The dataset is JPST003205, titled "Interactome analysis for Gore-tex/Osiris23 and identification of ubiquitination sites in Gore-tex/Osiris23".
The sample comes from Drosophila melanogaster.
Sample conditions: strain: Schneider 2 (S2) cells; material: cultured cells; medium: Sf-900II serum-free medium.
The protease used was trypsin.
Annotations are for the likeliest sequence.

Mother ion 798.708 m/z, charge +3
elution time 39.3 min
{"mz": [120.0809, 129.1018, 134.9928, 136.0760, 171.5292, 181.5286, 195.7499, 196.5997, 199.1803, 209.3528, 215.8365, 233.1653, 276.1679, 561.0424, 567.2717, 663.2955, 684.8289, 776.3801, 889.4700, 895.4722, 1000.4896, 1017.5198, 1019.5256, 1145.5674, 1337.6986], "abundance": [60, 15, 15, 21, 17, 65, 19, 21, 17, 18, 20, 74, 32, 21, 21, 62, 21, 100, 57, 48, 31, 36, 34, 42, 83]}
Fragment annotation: {"y2": 276.17, "y5": 663.30, "y6": 776.38, "y7": 889.47, "y8-NH3": 1000.49, "y8": 1017.52, "y9": 1145.57}
Rank 1: SASNMESQLTEAQQLLEEETR [strong]
Theoretical neutral mass: 2393.1016 Da | Intensity explained: 38% | Bond coverage: 6 of 20 | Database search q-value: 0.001 | Precursor neutral mass: 2393.102 Da | Order not fixed by the main ion series: S1-A12, T20-R21